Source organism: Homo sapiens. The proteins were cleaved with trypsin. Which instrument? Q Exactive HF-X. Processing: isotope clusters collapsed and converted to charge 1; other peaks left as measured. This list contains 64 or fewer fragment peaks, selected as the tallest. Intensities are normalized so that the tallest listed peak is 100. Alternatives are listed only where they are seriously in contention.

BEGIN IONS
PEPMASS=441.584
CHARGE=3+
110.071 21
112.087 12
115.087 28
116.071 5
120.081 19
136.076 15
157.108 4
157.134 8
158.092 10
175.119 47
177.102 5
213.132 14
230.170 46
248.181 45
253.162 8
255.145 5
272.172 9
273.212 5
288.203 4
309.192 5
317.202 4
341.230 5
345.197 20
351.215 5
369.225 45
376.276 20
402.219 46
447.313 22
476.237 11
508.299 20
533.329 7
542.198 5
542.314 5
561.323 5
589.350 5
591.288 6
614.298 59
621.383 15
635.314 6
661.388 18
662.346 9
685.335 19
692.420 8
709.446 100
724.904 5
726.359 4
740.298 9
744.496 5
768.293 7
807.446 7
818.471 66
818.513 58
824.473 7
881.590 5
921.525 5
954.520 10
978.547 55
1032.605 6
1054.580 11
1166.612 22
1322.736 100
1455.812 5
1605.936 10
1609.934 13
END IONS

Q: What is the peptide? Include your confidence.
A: [TMT6plex]-DGPN[Deamidated]ALRPPR, probability 0.99

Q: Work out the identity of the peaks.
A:
175.119,y1
272.172,y2
369.225,y3
709.446,y6
824.473,y7
921.525,y8
978.547,y9
345.197,b1
402.219,b2
614.298,b4
685.335,b5
954.520,b7
157.108,y1-H2O
158.092,y1-NH3
255.145,y2-NH3
351.215,y3-H2O
508.299,y4-NH3
621.383,y5-NH3
692.420,y6-NH3
807.446,y7-NH3
317.202,a1
1322.736,parent
341.230,internal-ALR
112.087,immonium R-NH3
230.170,cleaved tag